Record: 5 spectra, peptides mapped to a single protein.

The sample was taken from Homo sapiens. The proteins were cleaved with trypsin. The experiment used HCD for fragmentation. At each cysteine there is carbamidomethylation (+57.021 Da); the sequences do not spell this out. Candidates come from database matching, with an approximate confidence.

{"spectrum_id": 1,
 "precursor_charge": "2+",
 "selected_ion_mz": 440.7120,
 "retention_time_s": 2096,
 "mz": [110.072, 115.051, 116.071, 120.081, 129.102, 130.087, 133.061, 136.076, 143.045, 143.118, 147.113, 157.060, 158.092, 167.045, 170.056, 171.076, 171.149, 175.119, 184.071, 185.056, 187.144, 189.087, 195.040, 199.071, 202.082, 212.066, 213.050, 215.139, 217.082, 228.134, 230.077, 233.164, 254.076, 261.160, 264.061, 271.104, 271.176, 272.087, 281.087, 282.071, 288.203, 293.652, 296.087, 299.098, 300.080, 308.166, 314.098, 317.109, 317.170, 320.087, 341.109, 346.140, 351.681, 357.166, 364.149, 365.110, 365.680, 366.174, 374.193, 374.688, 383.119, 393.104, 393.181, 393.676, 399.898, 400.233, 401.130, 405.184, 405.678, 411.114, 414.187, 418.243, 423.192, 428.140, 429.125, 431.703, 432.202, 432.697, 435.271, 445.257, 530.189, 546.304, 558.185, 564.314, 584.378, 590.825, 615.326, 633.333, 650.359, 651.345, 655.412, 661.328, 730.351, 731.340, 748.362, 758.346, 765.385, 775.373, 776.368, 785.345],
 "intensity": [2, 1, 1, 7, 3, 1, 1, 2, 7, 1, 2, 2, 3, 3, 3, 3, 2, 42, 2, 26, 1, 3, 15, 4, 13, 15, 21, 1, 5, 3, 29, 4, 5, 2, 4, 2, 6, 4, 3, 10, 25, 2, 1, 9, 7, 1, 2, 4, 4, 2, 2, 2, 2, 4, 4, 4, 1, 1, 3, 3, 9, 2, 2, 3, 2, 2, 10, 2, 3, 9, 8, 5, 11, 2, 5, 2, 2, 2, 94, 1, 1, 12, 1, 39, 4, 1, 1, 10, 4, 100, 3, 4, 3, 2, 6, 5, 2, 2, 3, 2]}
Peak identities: y1 175.119 | y2 288.203 | y3 435.271 | y4 564.314 | y5 651.345 | y6 765.385 | b2 230.077 | b3 317.109 | y1-NH3 158.092 | y2-NH3 271.176 | y3-NH3 418.243 | y4-H2O 546.304 | y5-H2O 633.333 | y5-H2O++ 317.170 | y6-NH3 748.362 | y6-H2O++ 374.193 | y6-NH3++ 374.688 | b2-H2O 212.066 | b2-NH3 213.050 | b3-H2O 299.098 | b3-NH3 300.080 | b4-H2O 428.140 | b4-NH3 429.125 | a2 202.082 | p-H2O++ 431.703 | p-NH3++ 432.202 | int(SQ[+0.9840]-CO) 189.087 | int(SQ[+0.9840]-H2O) 199.071 | int(SQ[+0.9840]) 217.082 | int(FL-CO) 233.164 | int(FL) 261.160 | int(SQ[+0.9840]F-H2O) 346.140 | int(SQ[+0.9840]F) 364.149 | immonium F 120.081
What it could be: {"DNSQ[+0.9840]FLR": "99%"}

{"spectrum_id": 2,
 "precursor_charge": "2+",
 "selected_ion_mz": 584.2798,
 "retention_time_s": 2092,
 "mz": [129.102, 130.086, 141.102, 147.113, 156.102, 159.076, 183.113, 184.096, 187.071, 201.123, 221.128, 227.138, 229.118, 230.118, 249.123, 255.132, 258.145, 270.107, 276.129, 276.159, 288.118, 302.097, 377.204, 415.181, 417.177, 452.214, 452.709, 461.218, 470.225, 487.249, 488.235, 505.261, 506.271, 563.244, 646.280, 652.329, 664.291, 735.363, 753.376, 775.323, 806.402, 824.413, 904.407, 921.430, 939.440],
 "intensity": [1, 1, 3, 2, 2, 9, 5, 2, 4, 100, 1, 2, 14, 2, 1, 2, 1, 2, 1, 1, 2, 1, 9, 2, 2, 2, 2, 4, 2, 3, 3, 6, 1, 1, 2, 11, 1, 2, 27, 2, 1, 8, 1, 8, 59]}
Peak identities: y1 147.113 | y3 377.204 | y4 505.261 | y5 652.329 | y6 753.376 | y7 824.413 | y8 939.440 | y8++ 470.225 | b2 229.118 | b4 415.181 | y1-H2O 129.102 | y1-NH3 130.086 | y2-H2O 258.145 | y4-H2O 487.249 | y4-NH3 488.235 | y6-H2O 735.363 | y7-H2O 806.402 | y8-H2O 921.430 | y8-H2O++ 461.218 | a2 201.123 | int(N[+0.9840]A-CO) 159.076 | int(N[+0.9840]A) 187.071 | int(TF-CO) 221.128 | int(TF) 249.123 | int(N[+0.9840]AT-H2O) 270.107 | int(N[+0.9840]AT) 288.118
What it could be: {"DLN[+0.9840]ATFQTEK": "99%"}

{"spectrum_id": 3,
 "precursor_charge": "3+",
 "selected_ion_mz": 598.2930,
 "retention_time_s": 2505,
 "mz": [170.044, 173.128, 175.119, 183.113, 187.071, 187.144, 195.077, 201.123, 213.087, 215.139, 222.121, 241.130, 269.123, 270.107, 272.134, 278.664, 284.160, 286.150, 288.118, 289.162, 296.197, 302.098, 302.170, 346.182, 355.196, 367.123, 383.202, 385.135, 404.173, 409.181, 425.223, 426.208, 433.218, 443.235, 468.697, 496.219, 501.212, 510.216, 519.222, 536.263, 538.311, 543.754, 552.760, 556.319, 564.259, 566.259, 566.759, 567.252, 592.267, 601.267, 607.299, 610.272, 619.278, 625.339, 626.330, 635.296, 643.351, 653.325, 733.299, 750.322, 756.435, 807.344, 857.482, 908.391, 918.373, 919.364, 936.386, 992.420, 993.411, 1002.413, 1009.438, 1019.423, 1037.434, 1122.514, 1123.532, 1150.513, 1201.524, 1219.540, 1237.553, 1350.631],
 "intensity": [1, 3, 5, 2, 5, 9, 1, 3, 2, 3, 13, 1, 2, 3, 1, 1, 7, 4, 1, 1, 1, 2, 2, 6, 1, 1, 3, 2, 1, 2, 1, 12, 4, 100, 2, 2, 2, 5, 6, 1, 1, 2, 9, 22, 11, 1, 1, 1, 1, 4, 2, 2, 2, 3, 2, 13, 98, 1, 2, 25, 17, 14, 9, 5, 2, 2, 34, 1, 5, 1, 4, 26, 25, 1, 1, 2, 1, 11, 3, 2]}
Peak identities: y1 175.119 | y2 289.162 | y3 346.182 | y4 443.235 | y4++ 222.121 | y5 556.319 | y5++ 278.664 | y6 643.351 | y7 756.435 | y8 857.482 | b2 286.150 | b3 433.218 | b4 564.259 | b5 635.296 | b6 750.322 | b7 807.344 | b7++ 404.173 | b8 936.386 | b8++ 468.697 | b9 1037.434 | b9++ 519.222 | b10 1150.513 | b11 1237.553 | b11++ 619.278 | b12 1350.631 | y2-NH3 272.134 | y4-H2O 425.223 | y4-NH3 426.208 | y6-H2O 625.339 | y6-NH3 626.330 | b2-NH3 269.123 | b6-NH3 733.299 | b8-H2O 918.373 | b8-NH3 919.364 | b9-H2O 1019.423 | b9-H2O++ 510.216 | b10-H2O++ 566.759 | b10-NH3++ 567.252 | b11-H2O 1219.540 | b11-H2O++ 610.272 | a4 536.263 | a5 607.299 | a8 908.391 | a9 1009.438 | int(IS-CO) 173.128 | int(IS-H2O) 183.113 | int(AD) 187.071 | int(TI-CO) 187.144 | int(IS) 201.123 | int(TI) 215.139 | int(GET-H2O) 270.107 | int(TIS-H2O) 284.160 | int(GET) 288.118 | int(DGE) 302.098 | int(TIS) 302.170 | int(SLPG) 355.196
What it could be: {"REFMADGETISLPGNR": "99%"}

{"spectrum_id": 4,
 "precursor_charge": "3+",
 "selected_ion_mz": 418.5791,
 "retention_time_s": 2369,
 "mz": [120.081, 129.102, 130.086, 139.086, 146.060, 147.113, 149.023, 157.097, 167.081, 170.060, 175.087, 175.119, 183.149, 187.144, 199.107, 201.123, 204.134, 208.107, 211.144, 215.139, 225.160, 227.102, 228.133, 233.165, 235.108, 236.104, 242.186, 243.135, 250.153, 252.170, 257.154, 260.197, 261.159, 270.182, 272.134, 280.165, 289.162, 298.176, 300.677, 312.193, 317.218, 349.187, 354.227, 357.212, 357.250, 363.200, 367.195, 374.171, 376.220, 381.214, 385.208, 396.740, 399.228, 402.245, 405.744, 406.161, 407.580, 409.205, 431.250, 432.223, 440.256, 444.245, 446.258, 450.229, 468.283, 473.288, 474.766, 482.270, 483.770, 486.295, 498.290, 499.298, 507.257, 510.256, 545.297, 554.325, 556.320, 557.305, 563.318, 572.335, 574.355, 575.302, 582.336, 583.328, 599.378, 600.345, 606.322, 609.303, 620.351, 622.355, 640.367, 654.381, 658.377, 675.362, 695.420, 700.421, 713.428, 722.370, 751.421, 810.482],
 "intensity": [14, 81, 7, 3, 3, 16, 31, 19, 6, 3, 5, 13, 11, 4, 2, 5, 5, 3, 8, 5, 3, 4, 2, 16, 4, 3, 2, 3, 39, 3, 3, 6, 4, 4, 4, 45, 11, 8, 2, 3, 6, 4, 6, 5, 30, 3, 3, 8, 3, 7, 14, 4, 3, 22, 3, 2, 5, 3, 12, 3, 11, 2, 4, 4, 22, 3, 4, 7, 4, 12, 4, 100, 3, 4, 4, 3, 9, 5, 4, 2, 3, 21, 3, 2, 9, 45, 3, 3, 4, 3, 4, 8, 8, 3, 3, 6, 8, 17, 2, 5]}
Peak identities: y1 175.119 | y2 289.162 | y3 402.245 | y4 499.298 | y4++ 250.153 | y5 600.345 | y5++ 300.677 | y6 713.428 | y7 810.482 | y7++ 405.744 | b2 157.097 | b3 270.182 | b4 357.212 | b5 444.245 | b7 654.381 | y2-NH3 272.134 | y4-NH3 482.270 | y5-H2O 582.336 | y6-H2O 695.420 | y7-H2O++ 396.740 | y8-H2O++ 440.256 | y9-H2O++ 483.770 | b2-H2O 139.086 | b3-H2O 252.170 | a2 129.102 | a3 242.186 | int(PL-CO) 183.149 | int(LT-CO) 187.144 | int(TP) 199.107 | int(LS) 201.123 | int(PL) 211.144 | int(LT) 215.139 | int(LN) 228.133 | int(SPL-H2O) 280.165 | int(SPL) 298.176 | int(PLT) 312.193 | int(LSSP) 385.208
What it could be: {"GVLSSPLTPLNR": "99%"}

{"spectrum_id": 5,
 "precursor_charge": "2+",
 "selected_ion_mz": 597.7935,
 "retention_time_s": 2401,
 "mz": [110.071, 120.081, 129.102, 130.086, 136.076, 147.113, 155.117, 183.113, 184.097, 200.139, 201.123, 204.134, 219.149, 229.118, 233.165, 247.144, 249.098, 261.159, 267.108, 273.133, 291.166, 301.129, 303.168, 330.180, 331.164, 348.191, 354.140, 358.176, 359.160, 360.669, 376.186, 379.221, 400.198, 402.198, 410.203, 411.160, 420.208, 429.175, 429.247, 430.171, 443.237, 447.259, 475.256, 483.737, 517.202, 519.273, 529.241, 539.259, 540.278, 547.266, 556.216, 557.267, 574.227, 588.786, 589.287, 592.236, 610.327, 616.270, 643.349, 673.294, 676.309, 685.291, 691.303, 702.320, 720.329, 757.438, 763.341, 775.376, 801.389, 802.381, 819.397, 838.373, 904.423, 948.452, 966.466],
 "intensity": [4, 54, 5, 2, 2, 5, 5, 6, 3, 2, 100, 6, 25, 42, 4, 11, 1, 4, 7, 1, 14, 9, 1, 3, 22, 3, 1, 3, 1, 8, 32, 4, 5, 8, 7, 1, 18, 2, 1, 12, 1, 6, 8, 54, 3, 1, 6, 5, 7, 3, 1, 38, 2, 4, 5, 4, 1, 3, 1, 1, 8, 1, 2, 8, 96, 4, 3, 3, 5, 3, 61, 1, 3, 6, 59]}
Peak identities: y1 147.113 | y2 204.134 | y3 291.166 | y4 420.208 | y5 557.267 | y6 720.329 | y6++ 360.669 | y7 819.397 | y7++ 410.203 | y8 966.466 | y8++ 483.737 | y9++ 540.278 | b2 229.118 | b3 376.186 | b4 475.256 | b6 775.376 | b7 904.423 | y1-H2O 129.102 | y1-NH3 130.086 | y4-H2O 402.198 | y5-H2O 539.259 | y6-H2O 702.320 | y7-H2O 801.389 | y8-H2O 948.452 | b3-H2O 358.176 | b3-NH3 359.160 | a2 201.123 | a3 348.191 | a4 447.259 | p-H2O++ 588.786 | int(FV-CO) 219.149 | int(LF-CO) 233.165 | int(FV) 247.144 | int(HE-H2O) 249.098 | int(LF) 261.159 | int(HE) 267.108 | int(YH-CO) 273.133 | int(YH) 301.129 | int(HES) 354.140 | int(VYH) 400.198 | int(HESG) 411.160 | int(YHE) 430.171 | int(YHES) 517.202 | int(VYHE) 529.241 | int(FVYH) 547.266 | immonium H 110.071 | immonium F 120.081 | immonium Y 136.076
What it could be: {"N[+0.9840]LFVYHESGK": "99%"}

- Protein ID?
  Arf-GAP with dual PH domain-containing protein 2 (ADAP2, Q9NPF8).

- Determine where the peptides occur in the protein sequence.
  REFMADGETISLPGNR (120-135), DNSQFLR (145-151), DLNATFQTEK (182-191), NLFVYHESGK (210-219), GVLSSPLTPLNR (358-369).

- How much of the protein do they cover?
  They account for 55 of the protein's 381 residues (14%).